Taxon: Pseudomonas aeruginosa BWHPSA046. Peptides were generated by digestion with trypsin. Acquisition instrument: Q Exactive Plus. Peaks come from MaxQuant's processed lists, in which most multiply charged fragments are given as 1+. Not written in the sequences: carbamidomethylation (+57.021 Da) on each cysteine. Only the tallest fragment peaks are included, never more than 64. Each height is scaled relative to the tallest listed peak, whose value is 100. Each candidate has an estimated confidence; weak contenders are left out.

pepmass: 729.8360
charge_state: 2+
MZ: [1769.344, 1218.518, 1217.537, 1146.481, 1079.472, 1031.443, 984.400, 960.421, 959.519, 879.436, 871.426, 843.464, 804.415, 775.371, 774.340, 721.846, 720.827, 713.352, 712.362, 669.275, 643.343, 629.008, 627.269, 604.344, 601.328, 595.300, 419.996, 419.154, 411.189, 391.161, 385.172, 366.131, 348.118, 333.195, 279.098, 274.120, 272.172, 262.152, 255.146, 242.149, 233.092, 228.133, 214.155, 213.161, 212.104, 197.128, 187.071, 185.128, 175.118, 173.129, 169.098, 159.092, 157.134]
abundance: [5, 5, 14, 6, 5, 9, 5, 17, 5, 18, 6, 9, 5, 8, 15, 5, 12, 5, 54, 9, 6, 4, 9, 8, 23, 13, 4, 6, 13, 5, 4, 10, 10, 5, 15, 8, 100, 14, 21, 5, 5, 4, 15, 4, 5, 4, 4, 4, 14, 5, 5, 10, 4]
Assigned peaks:
175.118  y1 +R
262.152  y2 +S
627.269  y5 +YSD
774.340  y6 +F
960.421  y7 +W
1031.443  y8 +A
1146.481  y9 +D
1217.537  y10 +A
242.149  b2 +QL
411.189  b4-NH3
214.155  a2
720.827  precursor-H2O++
348.118  int(YSD-H2O)
366.131  int(YSD)
159.092  imm(W)
Possible identities: {"QLADAWFYSDSR": 0.99}
PTMs: none
Chemical formula: C66H91N17O21
Monoisotopic mass: 1457.6575 Da
Error: -0.1 ppm
Intensity explained: 30%
Backbone bonds with an ion: 8 of 11
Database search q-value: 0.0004
Observed mass: 1457.657 Da
Residues whose order the peaks leave open: Q1-L2, Y8-D10